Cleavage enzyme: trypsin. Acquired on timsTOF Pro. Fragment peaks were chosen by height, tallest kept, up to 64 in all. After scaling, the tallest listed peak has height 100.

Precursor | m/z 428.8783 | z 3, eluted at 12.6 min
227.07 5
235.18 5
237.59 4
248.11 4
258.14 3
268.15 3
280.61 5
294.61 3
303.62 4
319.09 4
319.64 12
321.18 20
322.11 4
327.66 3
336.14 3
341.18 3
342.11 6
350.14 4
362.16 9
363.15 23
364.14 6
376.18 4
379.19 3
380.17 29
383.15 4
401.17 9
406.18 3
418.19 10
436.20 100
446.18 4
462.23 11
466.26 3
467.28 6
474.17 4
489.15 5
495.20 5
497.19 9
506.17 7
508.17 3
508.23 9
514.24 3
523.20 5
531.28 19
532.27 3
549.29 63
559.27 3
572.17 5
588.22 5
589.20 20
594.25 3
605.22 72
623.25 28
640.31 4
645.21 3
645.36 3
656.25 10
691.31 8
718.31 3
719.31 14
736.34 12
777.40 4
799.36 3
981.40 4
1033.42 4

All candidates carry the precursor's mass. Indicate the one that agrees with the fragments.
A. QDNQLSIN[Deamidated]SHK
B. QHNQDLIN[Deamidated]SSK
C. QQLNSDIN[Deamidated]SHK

QHNQDLIN[Deamidated]SSK, option B. Ion types: b and y; matched: 0 for A, 8 for B and 0 for C.

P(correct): 99%
Fragment annotation:
| m/z | ion |
|---|---|
| 248.11 | b2-H2O |
| 303.62 | b5-NH3²⁺ |
| 321.18 | y3 |
| 362.16 | b3-H2O |
| 363.15 | b3-NH3 |
| 380.17 | b3 |
| 418.19 | y4-H2O |
| 436.20 | y4 |
| 495.20 | internal HNQD |
| 508.23 | b4 |
| 531.28 | y5-H2O |
| 532.27 | y5-NH3 |
| 549.29 | y5 |
| 623.25 | b5 |
| 718.31 | b6-H2O |
| 719.31 | b6-NH3 |
| 736.34 | b6 |
| 777.40 | y7 |